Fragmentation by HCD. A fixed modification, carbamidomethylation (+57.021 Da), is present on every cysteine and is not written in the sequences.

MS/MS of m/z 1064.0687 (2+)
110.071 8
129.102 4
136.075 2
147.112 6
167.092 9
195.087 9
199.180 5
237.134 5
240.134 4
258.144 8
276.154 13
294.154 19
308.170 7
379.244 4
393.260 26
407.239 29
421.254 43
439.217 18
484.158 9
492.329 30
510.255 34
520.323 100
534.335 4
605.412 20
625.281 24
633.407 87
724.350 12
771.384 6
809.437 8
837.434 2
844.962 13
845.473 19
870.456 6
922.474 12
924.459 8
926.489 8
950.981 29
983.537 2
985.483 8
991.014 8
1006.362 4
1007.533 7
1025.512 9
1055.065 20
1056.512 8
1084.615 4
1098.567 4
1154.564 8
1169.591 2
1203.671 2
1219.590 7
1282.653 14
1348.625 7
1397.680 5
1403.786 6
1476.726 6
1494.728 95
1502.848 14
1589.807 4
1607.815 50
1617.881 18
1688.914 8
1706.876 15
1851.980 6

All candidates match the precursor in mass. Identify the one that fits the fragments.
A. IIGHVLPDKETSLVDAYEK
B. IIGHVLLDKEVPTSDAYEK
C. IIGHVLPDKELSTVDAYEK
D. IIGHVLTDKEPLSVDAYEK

A, which is IIGHVLPDKETSLVDAYEK. Compare the matched b and y ions: 31 for A, 22 for B, 29 for C and 26 for D.

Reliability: secure, 99%
Peak assignments:
- 520.323: b5
- 1494.728: y13
- 633.407: b6
- 1607.815: y14
- 421.254: b4
- 510.255: y4
- 492.329: a5
- 950.981: y17^2+
- 407.239: int(IGHV)
- 393.260: a4
- 625.281: y5
- 605.412: a6
- 1055.065: precursor-18^2+
- 294.154: int(GHV)
- 1617.881: b15
- 439.217: y3
- 1706.876: y15
- 1282.653: y11
- 1502.848: b14
- 844.962: b16^2+
- 276.154: y2
- 724.350: y6
- 922.474: y16^2+
- 195.087: int(GH)
- 167.092: int(GH-28)
- 1025.512: y9
- 1688.914: b16
- 991.014: b18^2+
- 110.071: imm H
- 809.437: b15^2+
- 924.459: y8
- 258.144: y2-18
- 1154.564: y10
- 926.489: b17^2+
- 1007.533: y18^2+
- 308.170: int(IGH)
- 1403.786: b13
- 1476.726: y13-18
- 147.112: y1
- 1851.980: b17
- 199.180: a2
- 1397.680: y12
- 237.134: int(HV)
- 1589.807: y14-18
- 129.102: y1-18
- 1084.615: b10-18
- 136.075: imm Y
- 1203.671: b11
- 837.434: y7